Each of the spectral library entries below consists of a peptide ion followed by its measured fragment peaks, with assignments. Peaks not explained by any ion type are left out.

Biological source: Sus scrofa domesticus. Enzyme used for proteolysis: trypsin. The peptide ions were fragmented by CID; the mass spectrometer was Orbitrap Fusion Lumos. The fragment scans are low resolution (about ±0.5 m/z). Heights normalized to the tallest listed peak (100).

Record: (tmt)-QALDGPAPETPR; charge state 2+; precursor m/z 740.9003
358.1 5 b(1)
373.1 4 y(3)
429.2 4 b(2)
542.2 6 b(3)
599.2 5 y(5)
657.3 91 b(4)
731.9 16 p-H2O²⁺
806.4 2 y(8)-H2O
824.5 100 y(8)
882.4 8 b(7)
939.4 7 y(9)
1052.4 4 y(10)
1108.5 11 b(9)
1123.5 7 y(11)
1209.6 4 b(10)
ID confidence: secure

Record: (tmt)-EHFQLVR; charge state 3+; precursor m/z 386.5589
120.2 20 immonium F
175.2 15 y(1)
248.8 20 b(2)²⁺
274.2 9 y(2)
322.2 10 b(3)²⁺
331.8 30 y(5)²⁺
359.4 18 b(1)
400.4 6 y(6)²⁺
442.9 11 b(5)²⁺
468.3 8 a(2)
496.4 100 b(2)
515.2 40 y(4)
643.2 8 b(3)
662.3 11 y(5)
ID confidence: secure

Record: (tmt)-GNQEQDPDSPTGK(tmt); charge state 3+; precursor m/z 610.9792
316.2 60 y(4)²⁺
359.8 14 y(5)²⁺
376.2 13 y(1)
433.2 26 y(2)
451.3 19 b(6)²⁺
456.7 71 y(7)-H2O²⁺
465.8 76 y(7)²⁺
499.9 8 b(7)²⁺
514.3 15 y(8)-H2O²⁺
523.3 17 y(8)²⁺
534.2 16 y(3)
557.5 16 b(8)²⁺
601.2 100 b(9)²⁺
613.4 8 y(4)-H2O
631.5 55 y(4)
658.3 9 b(4)
718.2 9 y(5)
719.4 10 b(12)-H2O²⁺
786.3 19 b(5)
901.3 81 b(6)
902.4 25 b(6) isotope
930.5 9 y(7)
1113.4 16 b(8)
1200.4 47 b(9)
1201.4 16 b(9) isotope
ID confidence: secure